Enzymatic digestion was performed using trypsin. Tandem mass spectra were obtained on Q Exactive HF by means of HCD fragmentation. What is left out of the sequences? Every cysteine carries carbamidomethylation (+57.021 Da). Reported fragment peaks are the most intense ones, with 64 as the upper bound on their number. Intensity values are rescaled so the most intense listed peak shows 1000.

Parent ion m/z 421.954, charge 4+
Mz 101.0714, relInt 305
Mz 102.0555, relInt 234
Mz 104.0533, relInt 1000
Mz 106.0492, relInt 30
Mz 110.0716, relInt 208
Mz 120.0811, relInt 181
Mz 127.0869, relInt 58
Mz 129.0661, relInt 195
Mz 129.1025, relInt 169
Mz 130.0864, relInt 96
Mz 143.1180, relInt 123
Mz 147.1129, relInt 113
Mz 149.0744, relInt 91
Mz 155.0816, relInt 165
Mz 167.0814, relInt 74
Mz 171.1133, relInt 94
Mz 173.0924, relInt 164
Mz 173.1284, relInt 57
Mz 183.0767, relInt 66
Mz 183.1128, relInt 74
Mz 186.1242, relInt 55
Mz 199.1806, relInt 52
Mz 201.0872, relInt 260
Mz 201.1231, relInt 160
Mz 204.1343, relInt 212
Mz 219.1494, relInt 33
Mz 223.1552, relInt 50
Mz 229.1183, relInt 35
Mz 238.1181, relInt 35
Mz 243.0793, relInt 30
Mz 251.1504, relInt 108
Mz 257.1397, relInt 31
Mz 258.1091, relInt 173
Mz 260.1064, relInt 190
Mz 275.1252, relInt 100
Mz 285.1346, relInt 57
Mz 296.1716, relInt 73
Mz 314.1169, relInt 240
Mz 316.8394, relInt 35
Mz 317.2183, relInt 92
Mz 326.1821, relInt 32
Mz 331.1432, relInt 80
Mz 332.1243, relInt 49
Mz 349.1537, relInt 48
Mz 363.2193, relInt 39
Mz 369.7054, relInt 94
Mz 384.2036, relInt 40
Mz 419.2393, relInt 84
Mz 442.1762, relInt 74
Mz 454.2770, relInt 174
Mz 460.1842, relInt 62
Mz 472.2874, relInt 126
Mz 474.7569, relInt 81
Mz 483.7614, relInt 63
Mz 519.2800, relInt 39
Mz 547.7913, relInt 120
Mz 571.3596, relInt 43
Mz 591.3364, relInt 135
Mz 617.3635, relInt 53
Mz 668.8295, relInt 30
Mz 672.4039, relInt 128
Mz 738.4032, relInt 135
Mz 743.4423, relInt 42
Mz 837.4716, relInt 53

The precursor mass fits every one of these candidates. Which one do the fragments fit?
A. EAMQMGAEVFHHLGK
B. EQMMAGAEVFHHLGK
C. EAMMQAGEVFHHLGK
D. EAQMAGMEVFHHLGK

The answer is A. Counting the matched b and y ions gives 16 for A, 14 for B, 14 for C and 13 for D.

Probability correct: 0.99
Fragment matches: y1 +K (147.11) | y2 +G (204.13) | y3 +L (317.22) | y4 +H (454.28) | y5 +H (591.34) | y5^2 (296.17) | y6 +F (738.40) | y6^2 (369.71) | y7 +V (837.47) | y7^2 (419.24) | y8^2 +E (483.76) | y9^2 +A (519.28) | y10^2 +G (547.79) | b2 +EA (201.09) | b3 +M (332.12) | b4 +Q (460.18) | y1-H2O (129.10) | y1-NH3 (130.09) | y2-H2O (186.12) | y8-H2O^2 (474.76) | y12-NH3^2 (668.83) | b2-H2O (183.08) | b3-H2O (314.12) | b4-H2O (442.18) | a1 (102.06) | a2 (173.09) | internal GA (129.07) | internal LG-CO (143.12) | internal LG (171.11) | internal EV-CO (201.12) | internal HL-CO (223.16) | internal EV (229.12) | internal HL (251.15) | internal FH-CO (257.14) | internal GAE (258.11) | internal MQ (260.11) | internal HH (275.13) | internal FH (285.13) | internal AMQ (331.14) | internal VFH (384.20) | imm(Q) (101.07) | imm(M) (104.05) | imm(H) (110.07) | imm(F) (120.08)